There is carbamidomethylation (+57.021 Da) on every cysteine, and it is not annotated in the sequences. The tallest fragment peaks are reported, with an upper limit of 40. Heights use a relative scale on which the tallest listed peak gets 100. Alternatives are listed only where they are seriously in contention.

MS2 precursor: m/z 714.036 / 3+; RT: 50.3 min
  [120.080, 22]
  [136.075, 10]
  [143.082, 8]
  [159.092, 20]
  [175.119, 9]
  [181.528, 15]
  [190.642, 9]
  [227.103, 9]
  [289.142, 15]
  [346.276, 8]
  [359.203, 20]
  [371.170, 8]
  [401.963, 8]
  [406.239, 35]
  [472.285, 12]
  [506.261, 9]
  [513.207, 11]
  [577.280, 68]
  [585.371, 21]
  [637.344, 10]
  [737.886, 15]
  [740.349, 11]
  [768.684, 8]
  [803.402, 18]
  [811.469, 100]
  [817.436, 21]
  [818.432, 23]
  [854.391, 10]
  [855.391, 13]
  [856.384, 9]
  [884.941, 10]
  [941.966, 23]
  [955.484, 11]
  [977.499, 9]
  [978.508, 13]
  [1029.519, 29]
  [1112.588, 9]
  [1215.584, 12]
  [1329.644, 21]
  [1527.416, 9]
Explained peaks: 136.08 imm Y, 159.09 imm W, 175.12 y(1), 227.10 internal-PE, 359.20 y(3), 406.24 y(7)++, 472.29 y(4), 506.26 b(8)-H2O++, 513.21 internal-PDWN, 585.37 y(5), 637.34 b(5)-NH3, 811.47 y(7), 817.44 b(6), 1029.52 b(8), 1215.58 b(9), 1329.64 b(10)
Potential peptides:
* QLRQQYPDWNPEILPSR (prob. 99%)
Matched intensity: 50%
Cleavages seen: 8 of 16
From protein: Zinc finger protein 638 (ZNF638, Q14966)
Organism: Homo sapiens
Neutral mass: 2139.086 Da

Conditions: Organism: Homo sapiens. Recorded for this sample: strain: HAP1; material: cells; genotype: ADO knockout, transfected with JUNB-FLAG plasmid; health: chronic myelogenous leukemia derived cell line; treatment: non-targeting control siRNA; dose: 25 nM siRNA; medium: IMDM; extract: JUNB-FLAG immunoprecipitation (Flag-Trap), Arg-C digest. Recorded with HCD fragmentation (instrument: Orbitrap Eclipse).